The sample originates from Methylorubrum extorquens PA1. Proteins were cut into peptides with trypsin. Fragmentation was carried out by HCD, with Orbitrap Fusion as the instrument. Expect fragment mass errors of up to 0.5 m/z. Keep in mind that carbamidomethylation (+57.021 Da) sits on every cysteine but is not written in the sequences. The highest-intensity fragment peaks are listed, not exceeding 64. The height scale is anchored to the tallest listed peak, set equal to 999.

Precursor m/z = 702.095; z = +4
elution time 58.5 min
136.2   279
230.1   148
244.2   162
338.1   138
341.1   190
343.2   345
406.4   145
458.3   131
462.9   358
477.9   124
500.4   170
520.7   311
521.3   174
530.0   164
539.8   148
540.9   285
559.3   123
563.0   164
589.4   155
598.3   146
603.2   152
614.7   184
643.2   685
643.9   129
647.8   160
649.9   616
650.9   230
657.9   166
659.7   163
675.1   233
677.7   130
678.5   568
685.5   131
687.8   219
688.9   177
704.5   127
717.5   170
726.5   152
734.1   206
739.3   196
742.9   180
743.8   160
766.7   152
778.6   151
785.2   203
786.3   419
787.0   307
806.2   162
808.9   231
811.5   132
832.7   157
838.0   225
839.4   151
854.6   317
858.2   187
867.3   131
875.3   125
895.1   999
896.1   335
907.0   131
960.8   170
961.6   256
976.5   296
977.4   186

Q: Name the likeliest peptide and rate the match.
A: VTHLFQQYGCSEAGCIAINPDLRR
Posterior probability: 99%

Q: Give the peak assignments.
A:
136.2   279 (Y immonium)
230.1   148 (?)
244.2   162 (?)
338.1   138 (b3)
341.1   190 (?)
343.2   345 (?)
406.4   145 (?)
458.3   131 (?)
462.9   358 (?)
477.9   124 (y8++)
500.4   170 (?)
520.7   311 (?)
521.3   174 (?)
530.0   164 (?)
539.8   148 (?)
540.9   285 (?)
559.3   123 (y4)
563.0   164 (?)
589.4   155 (?)
598.3   146 (b5)
603.2   152 (?)
614.7   184 (?)
643.2   685 (y11++)
643.9   129 (?)
647.8   160 (?)
649.9   616 (?)
650.9   230 (?)
657.9   166 (?)
659.7   163 (?)
675.1   233 (?)
677.7   130 (?)
678.5   568 (y12++)
685.5   131 (?)
687.8   219 (?)
688.9   177 (?)
704.5   127 (?)
717.5   170 (?)
726.5   152 (b6)
734.1   206 (?)
739.3   196 (?)
742.9   180 (y13++)
743.8   160 (?)
766.7   152 (?)
778.6   151 (?)
785.2   203 (?)
786.3   419 (y14++)
787.0   307 (?)
806.2   162 (?)
808.9   231 (?)
811.5   132 (?)
832.7   157 (?)
838.0   225 (?)
839.4   151 (?)
854.6   317 (b7)
858.2   187 (?)
867.3   131 (?)
875.3   125 (?)
895.1   999 (y16++)
896.1   335 (?)
907.0   131 (?)
960.8   170 (?)
961.6   256 (?)
976.5   296 (y17++)
977.4   186 (?)

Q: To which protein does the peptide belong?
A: IucA/IucC family protein (Mchl_4056, B7KZS5), residues 814 to 837.

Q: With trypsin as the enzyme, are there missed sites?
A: Number missed: 1, directly after R23.

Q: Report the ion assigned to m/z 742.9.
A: m/z 742.9 represents y13++, namely the last 13 residues (EAGCIAINPDLRR), charge 2+.